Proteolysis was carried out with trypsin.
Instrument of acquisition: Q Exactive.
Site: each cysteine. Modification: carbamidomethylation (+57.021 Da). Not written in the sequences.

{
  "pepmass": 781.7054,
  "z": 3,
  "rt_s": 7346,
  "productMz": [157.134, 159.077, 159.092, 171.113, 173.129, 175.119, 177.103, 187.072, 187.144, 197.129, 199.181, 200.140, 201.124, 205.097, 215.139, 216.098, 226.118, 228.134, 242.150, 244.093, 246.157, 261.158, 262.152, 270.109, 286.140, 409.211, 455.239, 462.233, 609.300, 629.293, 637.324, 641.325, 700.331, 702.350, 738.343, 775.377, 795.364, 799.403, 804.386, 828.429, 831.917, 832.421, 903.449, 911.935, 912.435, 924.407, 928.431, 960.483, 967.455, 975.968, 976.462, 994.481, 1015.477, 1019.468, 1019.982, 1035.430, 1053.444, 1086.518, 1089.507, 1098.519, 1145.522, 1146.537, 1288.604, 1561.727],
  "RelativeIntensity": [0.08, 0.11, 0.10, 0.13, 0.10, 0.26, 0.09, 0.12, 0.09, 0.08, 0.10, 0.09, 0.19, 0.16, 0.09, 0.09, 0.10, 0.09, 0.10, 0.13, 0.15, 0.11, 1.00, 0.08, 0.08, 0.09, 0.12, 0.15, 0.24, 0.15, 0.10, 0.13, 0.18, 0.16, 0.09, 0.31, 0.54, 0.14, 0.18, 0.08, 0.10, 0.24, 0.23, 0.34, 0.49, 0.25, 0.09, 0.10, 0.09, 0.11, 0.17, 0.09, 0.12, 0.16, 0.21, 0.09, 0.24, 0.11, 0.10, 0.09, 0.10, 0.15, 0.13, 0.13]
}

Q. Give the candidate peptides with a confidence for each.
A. FGTSQCIFEYVYFARPDSR
Assignment confidence: almost certain, 99%

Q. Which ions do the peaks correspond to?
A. 175.119 is y1 | 262.152 is y2 | 637.324 is y10(2+) | 775.377 is y12(2+) | 831.917 is y13(2+) | 911.935 is y14(2+) | 975.968 is y15(2+) | 1019.468 is y16(2+) | 1098.519 is y18(2+) | 205.097 is b2 | 994.481 is y8-NH3 | 967.455 is y15-NH3(2+) | 1089.507 is y18-H2O(2+) | 924.407 is b8-NH3 | 1053.444 is b9-NH3 | 177.103 is a2 | 912.435 is y14(2+)+i | 976.462 is y15(2+)+i
Probably co-isolated: AFVHWYVGEGM(+15.99)EEGEFSEAR/3 at m/z 782.68, with 246.157 is y2 | 455.239 is b4 | 462.233 is y4 | 609.300 is y5 | 641.325 is b5 | 738.343 is y6 | 795.364 is y7 | 804.386 is b6 | 903.449 is b7 | 1146.537 is b10